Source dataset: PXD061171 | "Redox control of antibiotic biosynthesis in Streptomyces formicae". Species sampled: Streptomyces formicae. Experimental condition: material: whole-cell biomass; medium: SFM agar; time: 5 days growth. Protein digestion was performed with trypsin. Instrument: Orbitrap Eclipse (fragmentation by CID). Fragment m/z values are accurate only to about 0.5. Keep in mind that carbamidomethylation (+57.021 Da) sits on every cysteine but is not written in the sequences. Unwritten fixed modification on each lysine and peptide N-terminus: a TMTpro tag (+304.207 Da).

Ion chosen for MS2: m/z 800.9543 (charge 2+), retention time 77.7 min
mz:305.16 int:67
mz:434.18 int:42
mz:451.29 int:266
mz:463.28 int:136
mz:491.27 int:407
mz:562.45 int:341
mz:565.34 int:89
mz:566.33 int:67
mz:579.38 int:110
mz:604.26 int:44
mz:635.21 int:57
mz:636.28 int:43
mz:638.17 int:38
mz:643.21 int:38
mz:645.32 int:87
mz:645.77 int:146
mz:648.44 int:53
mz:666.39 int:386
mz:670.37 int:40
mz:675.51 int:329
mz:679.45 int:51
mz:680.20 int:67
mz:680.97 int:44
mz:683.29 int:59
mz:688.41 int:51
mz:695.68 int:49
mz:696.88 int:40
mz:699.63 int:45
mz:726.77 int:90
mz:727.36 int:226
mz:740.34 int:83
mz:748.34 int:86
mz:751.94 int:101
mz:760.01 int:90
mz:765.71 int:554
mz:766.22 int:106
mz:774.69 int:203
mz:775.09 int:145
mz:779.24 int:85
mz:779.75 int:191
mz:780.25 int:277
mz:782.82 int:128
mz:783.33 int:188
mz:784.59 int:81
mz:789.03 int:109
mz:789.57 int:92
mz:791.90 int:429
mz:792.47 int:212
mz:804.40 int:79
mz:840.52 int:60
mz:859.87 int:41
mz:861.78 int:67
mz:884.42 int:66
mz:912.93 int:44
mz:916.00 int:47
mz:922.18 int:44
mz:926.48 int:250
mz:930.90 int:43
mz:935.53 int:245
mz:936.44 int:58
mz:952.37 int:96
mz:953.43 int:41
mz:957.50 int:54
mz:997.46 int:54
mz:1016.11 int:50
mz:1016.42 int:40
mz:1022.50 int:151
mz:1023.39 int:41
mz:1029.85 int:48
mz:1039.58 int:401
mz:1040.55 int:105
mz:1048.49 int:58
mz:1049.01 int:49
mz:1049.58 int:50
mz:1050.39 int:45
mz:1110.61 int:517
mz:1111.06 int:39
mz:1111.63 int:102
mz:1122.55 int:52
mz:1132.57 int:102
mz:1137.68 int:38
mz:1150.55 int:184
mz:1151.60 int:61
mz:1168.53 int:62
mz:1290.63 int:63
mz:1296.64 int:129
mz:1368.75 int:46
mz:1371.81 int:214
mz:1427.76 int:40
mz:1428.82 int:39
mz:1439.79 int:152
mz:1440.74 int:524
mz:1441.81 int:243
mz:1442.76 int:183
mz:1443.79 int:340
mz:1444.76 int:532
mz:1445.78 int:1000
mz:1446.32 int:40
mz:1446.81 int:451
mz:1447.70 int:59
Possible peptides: {"WALEMSQK": 0.99}
Molecular formula: C60[13C]14H119N13[15N]4O19S; From protein: Putative membrane protein (KY5_2045, A0A291Q6F1); Location: 219-226; Organism: Streptomyces formicae
Fragment assignments: y1 451.29 | y2 579.38 | y3 666.39 | y5 926.48 | y6 1039.58 | y7 1110.61 | b1 491.27 | b2 562.45 | b3 675.51 | b4 804.40 | b5 935.53 | b6 1022.50 | b7 1150.55 | y3-H2O 648.44 | b7-H2O 1132.57 | a1 463.28 | a7 1122.55 | p-H2O(2+) 791.90 | b5 iso1 936.44 | b6 iso1 1023.39 | y6 iso1 1040.55 | b7 iso1 1151.60